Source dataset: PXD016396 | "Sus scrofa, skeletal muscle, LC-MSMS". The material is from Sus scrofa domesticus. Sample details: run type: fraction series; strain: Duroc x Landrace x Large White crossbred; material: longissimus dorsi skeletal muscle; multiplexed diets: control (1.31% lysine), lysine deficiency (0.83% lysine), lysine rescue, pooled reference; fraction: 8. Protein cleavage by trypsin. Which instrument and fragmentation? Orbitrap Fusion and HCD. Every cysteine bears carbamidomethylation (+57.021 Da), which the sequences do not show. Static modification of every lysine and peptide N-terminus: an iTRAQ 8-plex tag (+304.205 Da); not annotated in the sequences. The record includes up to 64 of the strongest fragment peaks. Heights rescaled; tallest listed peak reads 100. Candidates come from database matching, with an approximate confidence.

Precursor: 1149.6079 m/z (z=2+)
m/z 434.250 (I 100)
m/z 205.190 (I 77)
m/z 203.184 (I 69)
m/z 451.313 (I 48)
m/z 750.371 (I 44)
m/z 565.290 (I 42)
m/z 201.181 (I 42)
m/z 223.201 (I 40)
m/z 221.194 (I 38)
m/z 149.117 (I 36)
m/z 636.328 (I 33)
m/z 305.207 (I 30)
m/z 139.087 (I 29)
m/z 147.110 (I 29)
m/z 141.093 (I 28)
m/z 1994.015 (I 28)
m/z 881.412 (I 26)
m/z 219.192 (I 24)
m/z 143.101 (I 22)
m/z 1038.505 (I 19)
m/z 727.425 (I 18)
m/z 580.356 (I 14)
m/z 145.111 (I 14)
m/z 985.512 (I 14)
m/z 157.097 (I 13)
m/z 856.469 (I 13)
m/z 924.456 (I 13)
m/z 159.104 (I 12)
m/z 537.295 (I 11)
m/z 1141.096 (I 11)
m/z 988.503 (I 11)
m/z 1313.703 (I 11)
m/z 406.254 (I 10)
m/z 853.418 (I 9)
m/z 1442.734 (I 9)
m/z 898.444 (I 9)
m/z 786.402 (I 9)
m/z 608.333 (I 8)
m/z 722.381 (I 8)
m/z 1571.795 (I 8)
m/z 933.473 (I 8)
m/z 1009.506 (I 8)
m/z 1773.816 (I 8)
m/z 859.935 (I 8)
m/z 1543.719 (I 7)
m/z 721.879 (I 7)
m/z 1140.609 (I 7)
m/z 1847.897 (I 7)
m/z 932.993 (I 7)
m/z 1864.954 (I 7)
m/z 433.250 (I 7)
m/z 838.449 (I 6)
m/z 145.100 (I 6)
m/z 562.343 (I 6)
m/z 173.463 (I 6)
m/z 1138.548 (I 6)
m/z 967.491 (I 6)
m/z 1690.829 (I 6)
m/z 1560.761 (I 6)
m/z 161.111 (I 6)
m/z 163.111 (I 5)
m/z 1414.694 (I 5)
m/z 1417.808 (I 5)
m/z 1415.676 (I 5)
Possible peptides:
#1 EMANMKEEFEK 0.99
Mods: only the fixed ones | Chemical formula: C79[13C]21H164N23[15N]3O30S2 | Calculated monoisotopic mass: 2297.2164 Da | Neutral mass: 2297.201 Da
Explained peaks: 406.254 a1; 434.250 b1; 451.313 y1; 537.295 a2; 562.343 y2-H2O; 565.290 b2; 580.356 y2; 608.333 a3; 636.328 b3; 721.879 b7++; 722.381 a4; 727.425 y3; 750.371 b4; 786.402 b8++; 838.449 y4-H2O; 853.418 a5; 856.469 y4; 859.935 b9++; 881.412 b5; 924.456 b10++; 932.993 y10++; 967.491 y5-H2O; 985.512 y5; 1140.609 parent-H2O++; 1141.096 parent-NH3++; 1313.703 b6; 1417.808 y6; 1442.734 b7; 1571.795 b8; 1847.897 b10; 1864.954 y10